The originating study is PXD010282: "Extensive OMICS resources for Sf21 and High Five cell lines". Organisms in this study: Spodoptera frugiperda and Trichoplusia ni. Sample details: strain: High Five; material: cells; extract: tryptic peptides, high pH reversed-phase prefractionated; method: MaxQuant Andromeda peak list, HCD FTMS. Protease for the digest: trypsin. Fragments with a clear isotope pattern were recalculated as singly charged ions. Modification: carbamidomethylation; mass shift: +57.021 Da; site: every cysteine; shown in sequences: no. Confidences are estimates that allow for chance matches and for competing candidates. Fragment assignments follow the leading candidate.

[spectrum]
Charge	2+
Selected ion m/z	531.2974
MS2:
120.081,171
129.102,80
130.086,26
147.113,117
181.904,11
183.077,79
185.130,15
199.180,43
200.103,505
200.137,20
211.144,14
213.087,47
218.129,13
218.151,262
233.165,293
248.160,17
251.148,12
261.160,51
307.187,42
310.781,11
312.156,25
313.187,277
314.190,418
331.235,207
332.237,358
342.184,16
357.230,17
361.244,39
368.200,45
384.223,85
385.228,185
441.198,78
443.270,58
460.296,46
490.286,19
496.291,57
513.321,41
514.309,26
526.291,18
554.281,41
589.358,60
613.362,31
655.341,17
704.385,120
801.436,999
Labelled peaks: y1 at 147.11, y2 at 248.16, y3 at 361.24, y4 at 490.29, y5 at 589.36, y6 at 704.39, y7 at 801.44, b2 at 261.16, y1-H2O at 129.10, y1-NH3 at 130.09, a2 at 233.17, internal PDV at 312.16, internal PDVE at 441.20, internal PDVEL at 554.28, immonium F at 120.08
Possible sequences:
1. LFPDVELTK (0.99)
PTMs: none
Monoisotopic mass: 1060.5805 Da
Mass error: -0.2 ppm
Share of listed intensity explained: 42%
Backbone bonds with an ion: 7 of 8
Protein match: RalA-binding protein 1 isoform X1 (LOC113499180, A0A7E5W403)
Residues: 401-409
Organism: Trichoplusia ni
Precursor neutral mass: 1060.580 Da